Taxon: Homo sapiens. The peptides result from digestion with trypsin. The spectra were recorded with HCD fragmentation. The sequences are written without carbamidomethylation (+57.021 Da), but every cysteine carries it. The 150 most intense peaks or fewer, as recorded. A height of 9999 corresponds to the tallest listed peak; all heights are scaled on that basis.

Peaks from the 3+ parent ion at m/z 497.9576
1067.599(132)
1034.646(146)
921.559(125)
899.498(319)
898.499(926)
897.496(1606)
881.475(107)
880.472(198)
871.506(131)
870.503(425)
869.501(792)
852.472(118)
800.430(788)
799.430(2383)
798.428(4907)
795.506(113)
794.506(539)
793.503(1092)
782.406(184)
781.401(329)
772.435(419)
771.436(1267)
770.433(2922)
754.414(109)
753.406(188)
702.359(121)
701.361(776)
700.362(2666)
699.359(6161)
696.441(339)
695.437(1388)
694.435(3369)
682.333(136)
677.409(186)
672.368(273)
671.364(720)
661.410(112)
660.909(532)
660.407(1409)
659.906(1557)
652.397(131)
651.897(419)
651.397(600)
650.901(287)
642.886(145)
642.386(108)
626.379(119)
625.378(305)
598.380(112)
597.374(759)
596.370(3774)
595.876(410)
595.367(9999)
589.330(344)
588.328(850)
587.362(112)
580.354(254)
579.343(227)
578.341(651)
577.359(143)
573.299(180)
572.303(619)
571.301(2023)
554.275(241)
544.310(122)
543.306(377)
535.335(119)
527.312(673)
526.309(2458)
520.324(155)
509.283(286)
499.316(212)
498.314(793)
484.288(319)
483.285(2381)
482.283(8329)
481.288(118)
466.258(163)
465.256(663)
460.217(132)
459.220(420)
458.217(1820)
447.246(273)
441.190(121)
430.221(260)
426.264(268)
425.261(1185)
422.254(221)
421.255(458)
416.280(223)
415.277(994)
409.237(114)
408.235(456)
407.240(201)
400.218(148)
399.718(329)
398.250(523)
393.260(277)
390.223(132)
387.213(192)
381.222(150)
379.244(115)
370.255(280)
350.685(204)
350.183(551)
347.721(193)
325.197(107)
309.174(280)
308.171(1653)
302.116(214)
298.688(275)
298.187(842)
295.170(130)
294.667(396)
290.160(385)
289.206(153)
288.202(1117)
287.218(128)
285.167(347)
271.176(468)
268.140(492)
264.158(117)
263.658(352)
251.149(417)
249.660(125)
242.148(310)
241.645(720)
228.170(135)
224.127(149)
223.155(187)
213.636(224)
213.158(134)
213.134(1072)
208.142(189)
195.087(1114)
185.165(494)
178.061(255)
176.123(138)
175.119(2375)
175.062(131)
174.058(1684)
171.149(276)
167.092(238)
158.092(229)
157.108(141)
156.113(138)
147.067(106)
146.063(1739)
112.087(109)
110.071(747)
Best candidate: [Acetyl]-MQRLQVVLGHLR, probability 99%
Chemical formula: C65H114N22O16S; Calculated mass: 1490.8504 Da; Cleavages seen: 11 of 11; Taxon: Homo sapiens; Precursor neutral mass: 1490.851 Da
Marked peaks:
- immonium H, 110.07
- immonium R-NH3, 112.09
- a1, 146.06
- a1 M+1, 147.07
- y1-H2O, 157.11
- y1-NH3, 158.09
- int GH-CO, 167.09
- b1, 174.06
- b1 M+1, 175.06
- y1, 175.12
- y1 M+1, 176.12
- int VL-CO, 185.17
- int GH, 195.09
- y3++, 213.13
- int VL, 213.16
- y3++ M+1, 213.64
- int HL-CO, 223.16
- y4++, 241.65
- int LQ, 242.15
- int HL, 251.15
- y2-NH3, 271.18
- int QR, 285.17
- y2, 288.20
- y2 M+1, 289.21
- y5++, 298.19
- y5++ M+1, 298.69
- b2, 302.12
- int LGH, 308.17
- int LGH M+1, 309.17
- y6++, 347.72
- b5++, 350.18
- b5++ M+1, 350.69
- int QRL, 398.25
- b6++, 399.72
- b6++ M+1, 400.22
- int VLGH, 407.24
- y3-NH3, 408.24
- y3-NH3 M+1, 409.24
- int LGHL, 421.26
- int LGHL M+1, 422.25
- y3, 425.26
- y3 M+1, 426.26
- a3, 430.22
- b3-NH3, 441.19
- b3, 458.22
- b3 M+1, 459.22
- y4-NH3, 465.26
- y4-NH3 M+1, 466.26
- y4, 482.28
- y4 M+1, 483.29
- y4 M+2, 484.29
- int QRLQ, 526.31
- int QRLQ M+1, 527.31
- a4, 543.31
- a4 M+1, 544.31
- b4-NH3, 554.28
- b4, 571.30
- b4 M+1, 572.30
- y5-NH3, 578.34
- y5-NH3 M+1, 579.34
- y10-NH3++, 587.36
- y5, 595.37
- y10++, 595.88
- y5 M+1, 596.37
- y5 M+2, 597.37
- y5 M+3, 598.38
- y11-NH3++, 651.40
- y11-NH3++ M+1, 651.90
- y11-NH3++ M+2, 652.40
- y11++, 659.91
- y11++ M+1, 660.41
- y11++ M+2, 660.91
- y11++ M+3, 661.41
- a5, 671.36
- a5 M+1, 672.37
- y6-NH3, 677.41
- b5-NH3, 682.33
- y6, 694.44
- y6 M+1, 695.44
- y6 M+2, 696.44
- b5, 699.36
- b5 M+1, 700.36
- b5 M+2, 701.36
- b5 M+3, 702.36
- a6, 770.43
- a6 M+1, 771.44
- a6 M+2, 772.44
- b6-NH3, 781.40
- b6-NH3 M+1, 782.41
- y7, 793.50
- y7 M+1, 794.51
- y7 M+2, 795.51
- b6, 798.43
- b6 M+1, 799.43
- b6 M+2, 800.43
- a7, 869.50
- a7 M+1, 870.50
- a7 M+2, 871.51
- b7-NH3, 880.47
- b7-NH3 M+1, 881.48
- b7, 897.50
- b7 M+1, 898.50
- b7 M+2, 899.50
- y8, 921.56
- y9, 1034.65
- b9, 1067.60